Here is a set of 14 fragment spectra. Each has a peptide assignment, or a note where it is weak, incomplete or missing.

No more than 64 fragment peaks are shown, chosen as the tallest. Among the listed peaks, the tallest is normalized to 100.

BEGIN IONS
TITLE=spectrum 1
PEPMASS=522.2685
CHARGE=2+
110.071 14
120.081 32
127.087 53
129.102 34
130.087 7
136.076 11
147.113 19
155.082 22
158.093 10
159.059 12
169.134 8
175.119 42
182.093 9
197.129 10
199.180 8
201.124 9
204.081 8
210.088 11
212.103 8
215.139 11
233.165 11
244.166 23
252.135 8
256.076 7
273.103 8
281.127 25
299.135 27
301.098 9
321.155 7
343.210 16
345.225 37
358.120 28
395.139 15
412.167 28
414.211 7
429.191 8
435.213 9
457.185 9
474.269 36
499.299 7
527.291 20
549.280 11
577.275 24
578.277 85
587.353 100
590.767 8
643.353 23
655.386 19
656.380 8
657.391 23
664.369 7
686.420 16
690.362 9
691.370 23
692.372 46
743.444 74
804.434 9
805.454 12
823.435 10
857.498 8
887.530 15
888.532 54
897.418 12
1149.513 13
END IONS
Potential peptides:
1) [+26.0157]-C[+57.0215]NGVLEGIR: high, 90%
Mass error: -0.5 ppm
Share of listed intensity explained: 30%
Bond coverage: 6 of 8
Peak identities: 158.093 = y1-NH3 | 159.059 = a1 | 175.119 = y1 | 273.103 = a2 | 301.098 = b2 | 345.225 = y3 | 358.120 = b3 | 429.191 = a4 | 457.185 = b4 | 474.269 = y4 | 587.353 = y5 | 686.420 = y6 | 743.444 = y7

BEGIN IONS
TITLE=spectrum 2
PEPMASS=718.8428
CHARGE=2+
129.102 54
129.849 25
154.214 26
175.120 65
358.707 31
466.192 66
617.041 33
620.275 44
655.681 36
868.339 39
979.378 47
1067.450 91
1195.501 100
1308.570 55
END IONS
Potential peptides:
1) KLQAQMK[+27.9949]DC[+57.0215]MR: high, 90%
Mass error: -1.6 ppm
Share of listed intensity explained: 65%
Bond coverage: 6 of 10
Peak identities: 175.120 = y1 | 466.192 = y3 | 868.339 = y6 | 979.378 = y7-NH3 | 1067.450 = y8 | 1195.501 = y9 | 1308.570 = y10

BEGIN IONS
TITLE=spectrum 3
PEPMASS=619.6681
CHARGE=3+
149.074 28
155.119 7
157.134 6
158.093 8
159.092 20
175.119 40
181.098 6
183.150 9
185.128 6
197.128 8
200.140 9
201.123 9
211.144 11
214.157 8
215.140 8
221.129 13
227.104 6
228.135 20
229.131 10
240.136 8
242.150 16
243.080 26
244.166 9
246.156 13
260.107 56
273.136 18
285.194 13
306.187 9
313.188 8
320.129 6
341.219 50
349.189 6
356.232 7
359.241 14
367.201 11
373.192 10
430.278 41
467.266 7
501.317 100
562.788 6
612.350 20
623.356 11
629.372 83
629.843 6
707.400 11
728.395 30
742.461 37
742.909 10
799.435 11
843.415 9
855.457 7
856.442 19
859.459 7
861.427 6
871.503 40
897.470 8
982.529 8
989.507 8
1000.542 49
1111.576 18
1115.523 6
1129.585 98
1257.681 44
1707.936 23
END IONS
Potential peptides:
1) MQLAK[+27.9949]KEEELQAALAR: moderate, 65%
2) MQLAKK[+27.9949]EEELQAALAR: very low, 25%
Same sequence; the site is what is uncertain.
Peak identities, assuming the first: 157.134 = int(LA-CO) | 158.093 = y1-NH3 | 175.119 = y1 | 185.128 = int(LA) | 200.140 = int(AK[+27.9949]-CO) | 214.157 = int(QL-CO) | 228.135 = int(AK[+27.9949]) | 229.131 = y2-NH3 | 242.150 = int(QL) | 243.080 = b2-NH3 | 246.156 = y2 | 260.107 = b2 | 285.194 = int(K[+27.9949]K) | 313.188 = int(QLA) | 341.219 = int(LAK[+27.9949]) | 356.232 = int(AK[+27.9949]K) | 359.241 = y3 | 373.192 = b3 | 430.278 = y4 | 501.317 = y5 | 612.350 = y6-NH3 | 629.372 = y6 | 742.461 = y7 | 742.909 = y13^2 | 871.503 = y8 | 982.529 = y9-H2O | 1000.542 = y9 | 1111.576 = y10-H2O | 1129.585 = y10 | 1257.681 = y11 | 1707.936 = y15-H2O

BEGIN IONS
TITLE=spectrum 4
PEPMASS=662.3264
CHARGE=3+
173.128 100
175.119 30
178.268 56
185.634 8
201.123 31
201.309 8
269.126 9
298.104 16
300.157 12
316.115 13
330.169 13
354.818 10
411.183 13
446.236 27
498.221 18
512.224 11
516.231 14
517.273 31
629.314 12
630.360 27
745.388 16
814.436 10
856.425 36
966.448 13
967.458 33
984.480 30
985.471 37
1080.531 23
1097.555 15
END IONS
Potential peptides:
1) SLEADLMQLQE[-18.0106]DLAAAER: high, 85%
2) none of these: very low, 15%
Mass error: +0.1 ppm
Share of listed intensity explained: 74%
Bond coverage: 12 of 17
Peak identities: 173.128 = a2 | 175.119 = y1 | 201.123 = b2 | 298.104 = int(EAD-H2O) | 300.157 = int(ADL) | 316.115 = int(EAD) | 330.169 = b3 | 446.236 = y4 | 498.221 = b5-H2O | 516.231 = b5 | 517.273 = y5 | 629.314 = b6 | 630.360 = y6 | 745.388 = y7 | 856.425 = y8 | 967.458 = y9-NH3 | 984.480 = y9 | 1080.531 = y10-NH3 | 1097.555 = y10

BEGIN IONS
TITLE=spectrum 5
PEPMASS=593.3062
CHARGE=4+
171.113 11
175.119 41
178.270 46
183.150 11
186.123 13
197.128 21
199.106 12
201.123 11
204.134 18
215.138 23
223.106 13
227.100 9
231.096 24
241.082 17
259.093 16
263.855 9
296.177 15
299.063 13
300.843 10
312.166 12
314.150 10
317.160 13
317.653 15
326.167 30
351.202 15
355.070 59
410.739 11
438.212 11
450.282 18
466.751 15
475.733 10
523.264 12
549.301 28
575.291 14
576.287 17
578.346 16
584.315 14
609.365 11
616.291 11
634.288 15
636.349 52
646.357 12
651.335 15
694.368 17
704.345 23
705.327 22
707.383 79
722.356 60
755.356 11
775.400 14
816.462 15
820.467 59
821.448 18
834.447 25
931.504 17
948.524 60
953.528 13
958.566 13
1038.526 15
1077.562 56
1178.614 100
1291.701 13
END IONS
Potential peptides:
1) QK[+27.9949]HTQAVEELTEQLEQFKR: high, 85%
2) [+27.9949]-QKHTQAVEELTEQLEQFKR: very low, 5%
Same sequence; the site is what is uncertain.
Mass error: -0.8 ppm
Share of listed intensity explained: 59%
Bond coverage: 14 of 18
Peak identities, assuming the first: 171.113 = int(AV) | 175.119 = y1 | 197.128 = int(LT-H2O) | 215.138 = int(LT) | 231.096 = int(TE) | 241.082 = int(EE-H2O) | 259.093 = int(EE) | 317.160 = b5-H2O^2 | 317.653 = b5-NH3^2 | 326.167 = b5^2 | 410.739 = y6^2 | 438.212 = int(HTQA) | 450.282 = y3 | 475.733 = b8^2 | 523.264 = b4 | 578.346 = y4 | 634.288 = b5-NH3 | 646.357 = y10^2 | 704.345 = b6-H2O | 705.327 = b6-NH3 | 707.383 = y5 | 722.356 = b6 | 775.400 = y12^2 | 820.467 = y6 | 931.504 = y7-NH3 | 948.524 = y7 | 1077.562 = y8 | 1178.614 = y9 | 1291.701 = y10

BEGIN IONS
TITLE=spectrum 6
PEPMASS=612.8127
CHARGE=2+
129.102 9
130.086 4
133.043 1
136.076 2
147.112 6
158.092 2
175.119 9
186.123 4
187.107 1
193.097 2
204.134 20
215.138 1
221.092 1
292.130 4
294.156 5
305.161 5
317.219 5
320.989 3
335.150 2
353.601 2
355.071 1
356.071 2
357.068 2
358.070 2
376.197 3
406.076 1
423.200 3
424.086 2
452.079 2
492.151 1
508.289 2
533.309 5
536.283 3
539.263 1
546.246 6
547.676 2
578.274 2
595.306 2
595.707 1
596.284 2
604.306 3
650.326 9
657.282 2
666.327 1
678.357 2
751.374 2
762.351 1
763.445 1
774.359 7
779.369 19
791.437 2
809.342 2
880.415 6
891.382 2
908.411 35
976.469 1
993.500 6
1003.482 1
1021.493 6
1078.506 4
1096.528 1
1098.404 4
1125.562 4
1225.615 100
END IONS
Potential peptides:
1) VH[+57.0215]ELNEEIGK: moderate, 75%
2) none of these: very low, 25%
Peak identities: 129.102 = y1-H2O | 130.086 = y1-NH3 | 147.112 = y1 | 186.123 = y2-H2O | 187.107 = y2-NH3 | 204.134 = y2 | 294.156 = b2 | 317.219 = y3 | 423.200 = b3 | 508.289 = a4 | 536.283 = b4 | 604.306 = parent-NH3^2 | 650.326 = b5 | 751.374 = a6 | 779.369 = b6 | 880.415 = a7 | 891.382 = b7-NH3 | 908.411 = b7 | 993.500 = a8 | 1003.482 = b8-H2O | 1021.493 = b8 | 1125.562 = y9

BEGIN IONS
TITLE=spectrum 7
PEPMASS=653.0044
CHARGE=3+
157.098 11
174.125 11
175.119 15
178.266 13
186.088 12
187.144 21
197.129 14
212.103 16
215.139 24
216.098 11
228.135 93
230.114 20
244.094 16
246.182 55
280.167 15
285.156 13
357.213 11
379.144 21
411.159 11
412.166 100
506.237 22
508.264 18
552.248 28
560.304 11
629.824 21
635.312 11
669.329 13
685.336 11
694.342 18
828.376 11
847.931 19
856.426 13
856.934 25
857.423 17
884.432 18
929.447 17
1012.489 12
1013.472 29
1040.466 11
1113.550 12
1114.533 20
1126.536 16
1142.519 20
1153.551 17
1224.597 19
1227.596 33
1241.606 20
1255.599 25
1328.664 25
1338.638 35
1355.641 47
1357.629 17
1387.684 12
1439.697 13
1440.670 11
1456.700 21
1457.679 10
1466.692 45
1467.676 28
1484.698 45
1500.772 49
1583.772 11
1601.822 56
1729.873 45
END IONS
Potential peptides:
1) AK[+27.9949]QTLENERGELANEVK: low, 40%
2) none of these: low, 60%
Peak identities: 228.135 = b2 | 246.182 = y2 | 357.213 = y3-H2O | 560.304 = y5 | 629.824 = y11^2 | 685.336 = y12-H2O^2 | 694.342 = y12^2 | 856.426 = b15^2 | 856.934 = y15-NH3^2 | 1241.606 = y11-NH3 | 1387.684 = y12 | 1500.772 = y13 | 1601.822 = y14 | 1729.873 = y15

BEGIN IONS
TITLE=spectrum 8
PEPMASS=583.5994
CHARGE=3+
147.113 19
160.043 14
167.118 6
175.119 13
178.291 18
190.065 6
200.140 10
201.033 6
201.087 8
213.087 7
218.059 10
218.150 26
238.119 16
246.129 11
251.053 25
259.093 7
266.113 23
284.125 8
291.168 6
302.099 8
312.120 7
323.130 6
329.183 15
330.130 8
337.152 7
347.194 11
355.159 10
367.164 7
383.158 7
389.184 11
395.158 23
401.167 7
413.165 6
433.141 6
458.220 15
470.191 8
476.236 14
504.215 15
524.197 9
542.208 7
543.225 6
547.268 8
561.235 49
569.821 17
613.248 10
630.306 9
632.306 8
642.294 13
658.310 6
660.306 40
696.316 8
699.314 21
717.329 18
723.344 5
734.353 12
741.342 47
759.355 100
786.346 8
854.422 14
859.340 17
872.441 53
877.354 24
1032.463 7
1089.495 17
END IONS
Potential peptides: unknown

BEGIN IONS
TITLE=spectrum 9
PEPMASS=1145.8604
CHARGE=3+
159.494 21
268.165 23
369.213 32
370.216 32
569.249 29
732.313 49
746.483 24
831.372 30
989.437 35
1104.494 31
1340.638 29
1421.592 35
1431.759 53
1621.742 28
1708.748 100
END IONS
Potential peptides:
1) ATLTVDQSSSTAYMQLNSLTSEDSAVYYC[+57.0215]AR via the M+3 peak: low, 55%
2) ATLTVDKSSTTAYM[+15.9949]QLSSLTSEDSAVYYC[+57.0215]AR: very low, 5%
3) none of these: low, 40%
The fragments do not clearly separate these candidates.
Peak identities, assuming the first: 268.165 = b3-H2O | 369.213 = b4-H2O | 569.249 = y4 | 732.313 = y5 | 831.372 = y6 | 989.437 = y8 | 1104.494 = y9 | 1421.592 = y12 | 1621.742 = y14

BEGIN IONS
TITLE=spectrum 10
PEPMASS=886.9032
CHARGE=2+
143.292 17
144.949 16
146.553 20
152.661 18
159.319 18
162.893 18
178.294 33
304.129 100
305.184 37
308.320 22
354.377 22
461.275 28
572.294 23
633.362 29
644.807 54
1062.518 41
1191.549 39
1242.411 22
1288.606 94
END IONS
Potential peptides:
1) SSFYPEGDQETAK[+27.9949]TGK: low, 40%
2) none of these: low, 60%
Peak identities: 304.129 = b3-H2O | 305.184 = y3 | 461.275 = y4 | 633.362 = y6 | 644.807 = y12^2 | 1062.518 = y10 | 1191.549 = y11 | 1288.606 = y12

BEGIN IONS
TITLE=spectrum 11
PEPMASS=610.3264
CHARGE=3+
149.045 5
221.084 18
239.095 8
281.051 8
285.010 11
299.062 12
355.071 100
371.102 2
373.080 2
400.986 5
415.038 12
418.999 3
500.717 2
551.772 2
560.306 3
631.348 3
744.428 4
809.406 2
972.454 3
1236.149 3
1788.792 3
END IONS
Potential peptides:
1) TFHIFYYLLAGAK[+27.9949]EK: very low, 30%
2) TFHIFYYLLAGAKEK[+27.9949]: very low, 5%
3) none of these: moderate, 65%
Same sequence; the site is what is uncertain.
Peak identities, assuming the first: 560.306 = y5 | 631.348 = y6 | 744.428 = y7 | 809.406 = b6 | 972.454 = b7

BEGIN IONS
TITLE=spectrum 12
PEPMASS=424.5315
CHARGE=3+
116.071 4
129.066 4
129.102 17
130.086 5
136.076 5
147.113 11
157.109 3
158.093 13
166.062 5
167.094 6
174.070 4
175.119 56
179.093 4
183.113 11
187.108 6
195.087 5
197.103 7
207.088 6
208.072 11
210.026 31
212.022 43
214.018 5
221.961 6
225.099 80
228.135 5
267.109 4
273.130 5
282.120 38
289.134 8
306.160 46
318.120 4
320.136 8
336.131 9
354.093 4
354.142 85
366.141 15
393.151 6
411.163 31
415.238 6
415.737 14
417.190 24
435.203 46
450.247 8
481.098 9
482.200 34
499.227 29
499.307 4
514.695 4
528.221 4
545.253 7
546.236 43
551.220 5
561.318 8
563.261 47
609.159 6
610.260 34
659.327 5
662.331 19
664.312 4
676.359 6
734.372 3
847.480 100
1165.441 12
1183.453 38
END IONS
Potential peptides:
1) SHE[+57.0215]AQVQEMR: moderate, 65%
2) SH[+57.0215]EAQVQEMR: very low, 10%
3) none of these: very low, 25%
Same sequence; the site is what is uncertain.
Peak identities, assuming the first: 157.109 = y1-H2O | 158.093 = y1-NH3 | 175.119 = y1 | 197.103 = a2 | 207.088 = b2-H2O | 225.099 = b2 | 228.135 = int(QV) | 273.130 = y4-H2O^2 | 289.134 = y2-NH3 | 306.160 = y2 | 393.151 = b3-H2O | 411.163 = b3 | 417.190 = y3-H2O | 435.203 = y3 | 482.200 = b4 | 545.253 = y4-H2O | 546.236 = y4-NH3 | 563.261 = y4 | 610.260 = b5 | 662.331 = y5

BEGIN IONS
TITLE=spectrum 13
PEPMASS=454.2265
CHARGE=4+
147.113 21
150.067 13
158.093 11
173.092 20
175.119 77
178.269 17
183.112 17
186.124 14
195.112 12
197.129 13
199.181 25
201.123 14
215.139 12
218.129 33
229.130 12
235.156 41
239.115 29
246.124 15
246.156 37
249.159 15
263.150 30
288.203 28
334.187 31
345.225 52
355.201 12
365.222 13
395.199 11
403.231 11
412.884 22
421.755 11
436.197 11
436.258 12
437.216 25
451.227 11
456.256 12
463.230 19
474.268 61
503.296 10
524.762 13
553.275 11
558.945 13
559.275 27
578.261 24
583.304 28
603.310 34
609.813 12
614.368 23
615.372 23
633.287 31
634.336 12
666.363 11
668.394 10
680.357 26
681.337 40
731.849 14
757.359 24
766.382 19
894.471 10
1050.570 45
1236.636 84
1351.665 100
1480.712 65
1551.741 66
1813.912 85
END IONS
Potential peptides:
1) HITD[-18.0106]EADRKYEEVAR: low, 40%
2) HITDE[-18.0106]ADRKYEEVAR: very low, 30%
3) HIT[-18.0106]DEADRKYEEVAR: very low, 10%
4) HITDEAD[-18.0106]RKYEEVAR: very low, 5%
5) none of these: very low, 15%
Same sequence; the site is what is uncertain.
Peak identities, assuming the first: 158.093 = y1-NH3 | 175.119 = y1 | 229.130 = y2-NH3 | 246.156 = y2 | 334.187 = b3-H2O | 345.225 = y3 | 412.884 = y10^3 | 456.256 = y4-H2O | 474.268 = y4 | 524.762 = b9^2 | 578.261 = b5 | 583.304 = y9^2 | 603.310 = y5 | 609.813 = y10-H2O^2 | 731.849 = y12^2 | 766.382 = y6 | 894.471 = y7 | 1050.570 = y8 | 1236.636 = y10

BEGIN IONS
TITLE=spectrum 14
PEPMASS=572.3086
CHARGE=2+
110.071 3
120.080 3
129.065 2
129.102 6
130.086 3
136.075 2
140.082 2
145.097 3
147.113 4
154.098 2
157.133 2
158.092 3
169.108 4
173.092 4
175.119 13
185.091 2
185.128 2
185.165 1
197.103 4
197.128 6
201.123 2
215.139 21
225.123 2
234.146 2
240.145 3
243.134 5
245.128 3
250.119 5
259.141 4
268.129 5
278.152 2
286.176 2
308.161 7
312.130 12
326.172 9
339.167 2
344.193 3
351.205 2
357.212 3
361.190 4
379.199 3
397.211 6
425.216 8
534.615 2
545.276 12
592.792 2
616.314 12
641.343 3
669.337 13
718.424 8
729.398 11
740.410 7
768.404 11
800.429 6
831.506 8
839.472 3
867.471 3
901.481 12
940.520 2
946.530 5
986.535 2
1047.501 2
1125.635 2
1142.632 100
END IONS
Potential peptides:
1) EITALAPS[-18.0106]TMK: low, 50%
2) EITALAPST[-18.0106]MK: very low, 35%
Same sequence; the site is what is uncertain.
Peak identities, assuming the first: 129.102 = y1-H2O | 130.086 = y1-NH3 | 147.113 = y1 | 215.139 = a2 | 225.123 = b2-H2O | 243.134 = b2 | 250.119 = int(PS[-18.0106]T-H2O) | 268.129 = int(PS[-18.0106]T) | 278.152 = y2 | 286.176 = int(ITA) | 326.172 = b3-H2O | 339.167 = int(APS[-18.0106]T) | 351.205 = int(LAPS[-18.0106]) | 357.212 = int(TALA) | 361.190 = y3-H2O | 379.199 = y3 | 397.211 = b4-H2O | 545.276 = y5 | 616.314 = y6 | 729.398 = y7 | 800.429 = y8 | 901.481 = y9

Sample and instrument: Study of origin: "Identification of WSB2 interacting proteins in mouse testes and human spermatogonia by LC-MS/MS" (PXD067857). Organisms in this study: Homo sapiens and Mus musculus. Sample details: material: testis lysate; treatment: control IgG pull-down. For digestion, trypsin was used. MS used: Orbitrap Fusion Lumos. Charge deconvolution was applied to those fragments whose charge was readable.